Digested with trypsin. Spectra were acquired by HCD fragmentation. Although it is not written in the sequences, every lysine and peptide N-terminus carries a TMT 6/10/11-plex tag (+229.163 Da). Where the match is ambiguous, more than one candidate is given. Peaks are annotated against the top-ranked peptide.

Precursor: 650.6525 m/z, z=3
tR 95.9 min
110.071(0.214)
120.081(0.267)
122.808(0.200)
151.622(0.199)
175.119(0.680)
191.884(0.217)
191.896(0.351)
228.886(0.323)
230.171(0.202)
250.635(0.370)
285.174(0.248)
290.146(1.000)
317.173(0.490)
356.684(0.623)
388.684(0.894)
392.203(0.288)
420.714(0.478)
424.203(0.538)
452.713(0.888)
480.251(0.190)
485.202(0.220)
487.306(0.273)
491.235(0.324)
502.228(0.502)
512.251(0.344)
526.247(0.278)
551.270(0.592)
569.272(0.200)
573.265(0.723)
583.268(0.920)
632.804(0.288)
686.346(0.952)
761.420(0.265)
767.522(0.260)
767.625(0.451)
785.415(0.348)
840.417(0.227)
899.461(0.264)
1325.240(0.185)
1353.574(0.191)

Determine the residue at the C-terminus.
Residue: arginine (R).

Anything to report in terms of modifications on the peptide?
Yes: oxidation on M1.

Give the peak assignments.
[(175.119, "y1 +R"), (290.146, "y2 +D"), (502.228, "y4 +PD"), (573.265, "y5 +A"), (686.346, "y6 +L"), (785.415, "y7 +V"), (899.461, "y8 +N"), (388.684, "b4++"), (424.203, "b5++ +A"), (452.713, "b6++ +G"), (526.247, "b7++ +F"), (583.268, "b8++ +N"), (632.804, "b9++ +V"), (485.202, "y4-NH3"), (840.417, "b6-CH4SO"), (110.071, "imm H"), (120.081, "imm F"), (230.171, "intact tag")]

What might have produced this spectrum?
M[Oxidation]FHDAGFNVLAPDDR
Confidence: secure

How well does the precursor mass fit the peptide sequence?
m/z calculated: 650.6508. Resulting error: +2.7 ppm.

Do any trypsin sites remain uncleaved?
No site was missed.

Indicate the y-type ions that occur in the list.
y1, y2, y4, y5, y6, y7 and y8.

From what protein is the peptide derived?
Alpha/beta hydrolase (BWR10_03460, A0AAP7FYW5), residues 111 to 125; number of other genes with the same peptide: 2.